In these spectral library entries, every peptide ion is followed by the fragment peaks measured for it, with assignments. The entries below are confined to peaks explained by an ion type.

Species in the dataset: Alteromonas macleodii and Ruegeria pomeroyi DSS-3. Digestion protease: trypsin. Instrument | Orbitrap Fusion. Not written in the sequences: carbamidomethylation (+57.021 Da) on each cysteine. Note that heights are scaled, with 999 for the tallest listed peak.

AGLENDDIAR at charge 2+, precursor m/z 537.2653
158.092 / 69 "y1-NH3"
171.113 / 136 "GL internal"
175.119 / 389 "y1"
214.155 / 42 "a3"
215.139 / 180 "LE-CO internal"
229.131 / 75 "y2-NH3"
230.077 / 47 "ND internal"
242.150 / 220 "b3"
243.133 / 219 "LE internal"
246.156 / 280 "y2"
300.155 / 55 "GLE internal"
343.199 / 51 "a4"
345.104 / 62 "NDD internal"
359.240 / 468 "y3"
371.191 / 40 "b4"
474.267 / 390 "y4"
589.293 / 325 "y5"
686.309 / 112 "y6-NH3"
703.336 / 999 "y6"
814.368 / 311 "y7-H2O"
832.379 / 935 "y7"
945.463 / 87 "y8"
1002.482 / 94 "y9"
Chance of being right: 99%

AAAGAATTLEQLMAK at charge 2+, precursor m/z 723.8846
200.103 / 837 "AAG internal"
214.118 / 261 "b3"
218.150 / 351 "y2"
243.146 / 403 "a4"
258.108 / 109 "EQ internal"
271.140 / 999 "b4"
314.182 / 494 "a5"
342.176 / 715 "b5"
349.190 / 366 "y3"
353.182 / 92 "LEQ-H2O internal"
371.192 / 186 "LEQ internal"
385.219 / 133 "a6"
413.213 / 175 "b6"
462.275 / 330 "y4"
544.297 / 93 "y10-H2O++"
573.304 / 158 "y5-NH3"
590.333 / 292 "y5"
644.333 / 106 "y13-NH3++"
719.374 / 460 "y6"
832.458 / 426 "y7"
933.506 / 642 "y8"
1034.554 / 958 "y9"
1087.578 / 130 "y10-H2O"
1105.591 / 795 "y10"
1176.627 / 202 "y11"
1233.650 / 343 "y12"
1304.684 / 126 "y13"
Chance of being right: 99%

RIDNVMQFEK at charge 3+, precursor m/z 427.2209
242.198 / 56 "a2"
258.145 / 138 "y2-H2O"
260.106 / 166 "MQ internal"
270.192 / 98 "b2"
276.157 / 85 "y2"
385.219 / 590 "b3"
407.175 / 57 "MQF internal"
423.224 / 202 "y3"
471.267 / 83 "a4"
482.235 / 112 "b4-NH3"
499.262 / 999 "b4"
533.272 / 125 "y4-H2O"
534.258 / 219 "y4-NH3"
551.283 / 122 "y4"
570.335 / 308 "a5"
581.303 / 74 "b5-NH3"
598.330 / 310 "b5"
682.320 / 222 "y5"
Chance of being right: 99%

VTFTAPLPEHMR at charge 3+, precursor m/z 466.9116
169.097 / 93 "AP internal"
173.128 / 186 "a2"
175.119 / 237 "y1"
183.113 / 121 "b2-H2O"
183.149 / 207 "PL-CO internal"
201.123 / 999 "b2"
211.144 / 102 "PL internal"
221.128 / 216 "TF-CO internal"
231.113 / 197 "TF-H2O internal"
249.123 / 93 "TF internal"
335.160 / 183 "y5++"
440.228 / 78 "y7++"
443.217 / 106 "y3"
669.313 / 631 "y5"
782.396 / 75 "y6"
879.449 / 342 "y7"
950.487 / 76 "y8"
Chance of being right: 99%

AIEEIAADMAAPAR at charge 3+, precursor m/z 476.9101
157.133 / 811 "a2"
172.108 / 151 "y3++"
175.119 / 992 "y1"
185.128 / 495 "b2"
215.139 / 380 "IE-CO internal"
243.134 / 379 "IE internal"
259.092 / 262 "EE internal"
314.171 / 160 "b3"
326.182 / 303 "y3-NH3"
343.208 / 810 "y3"
354.168 / 164 "IEE-H2O internal"
372.173 / 155 "IEE internal"
414.246 / 828 "y4"
443.212 / 274 "b4"
485.283 / 999 "y5"
616.324 / 234 "y6"
731.351 / 196 "y7"
Chance of being right: 99%

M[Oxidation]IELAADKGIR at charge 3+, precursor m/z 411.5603
157.133 / 281 "LA-CO internal"
158.092 / 267 "y1-NH3"
175.119 / 999 "y1"
185.128 / 152 "LA internal"
197.128 / 853 "b2-CH4SO"
215.139 / 831 "IE-CO internal"
225.123 / 260 "IE-H2O internal"
233.132 / 403 "a2"
243.134 / 201 "IE internal"
288.203 / 125 "y2"
330.195 / 156 "y6++"
345.224 / 851 "y3"
365.714 / 319 "y7++"
390.227 / 200 "prec-CH4SO+++"
422.257 / 145 "y8++"
473.320 / 625 "y4"
477.773 / 216 "y9-H2O++"
588.346 / 364 "y5"
659.384 / 340 "y6"
730.422 / 451 "y7"
Chance of being right: 99%